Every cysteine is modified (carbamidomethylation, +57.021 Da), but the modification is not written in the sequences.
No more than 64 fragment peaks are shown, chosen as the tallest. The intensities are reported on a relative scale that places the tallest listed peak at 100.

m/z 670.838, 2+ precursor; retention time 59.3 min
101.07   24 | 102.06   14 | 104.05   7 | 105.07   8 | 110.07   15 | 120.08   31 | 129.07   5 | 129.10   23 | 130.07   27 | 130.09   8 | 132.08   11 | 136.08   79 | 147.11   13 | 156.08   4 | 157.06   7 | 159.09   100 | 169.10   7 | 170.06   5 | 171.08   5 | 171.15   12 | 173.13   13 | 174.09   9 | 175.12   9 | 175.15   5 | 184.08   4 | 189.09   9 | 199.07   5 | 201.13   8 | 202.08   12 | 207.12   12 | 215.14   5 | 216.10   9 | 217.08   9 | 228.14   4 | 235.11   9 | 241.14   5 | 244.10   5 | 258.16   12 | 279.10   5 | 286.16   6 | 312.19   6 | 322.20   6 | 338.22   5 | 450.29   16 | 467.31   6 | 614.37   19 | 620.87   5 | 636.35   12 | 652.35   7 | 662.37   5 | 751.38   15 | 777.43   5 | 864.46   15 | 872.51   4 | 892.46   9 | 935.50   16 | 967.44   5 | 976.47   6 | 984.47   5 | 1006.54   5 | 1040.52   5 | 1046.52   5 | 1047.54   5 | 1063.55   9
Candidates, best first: {"NYQALDADFRK": "90%"}
Modified residues: none | Calculated monoisotopic mass: 1339.6521 Da | Explained intensity: 35% | Bonds covered: 7 of 10 | Source protein: Cell division cycle 5-like protein (CDC5L, Q99459) | Specificity: one end was not made by the enzyme | Order not fixed by the main ion series: N1-Y2, A7-D8, F9-R10
Assigned peaks:
m/z 101.07: imm Q
m/z 120.08: imm F
m/z 129.10: y1-H2O
m/z 130.09: y1-NH3
m/z 136.08: imm Y
m/z 147.11: y1
m/z 450.29: y3
m/z 636.35: y5
m/z 751.38: y6
m/z 864.46: y7
m/z 935.50: y8
m/z 1046.52: y9-NH3
m/z 1063.55: y9

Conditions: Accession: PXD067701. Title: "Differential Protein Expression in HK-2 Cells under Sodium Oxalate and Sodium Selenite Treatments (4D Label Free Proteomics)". This sample is of Homo sapiens origin. Experimental condition: strain: HK-2; material: cells. Peptides were produced with trypsin as the protease. The peptide ions were fragmented by HCD; the mass spectrometer was Q Exactive.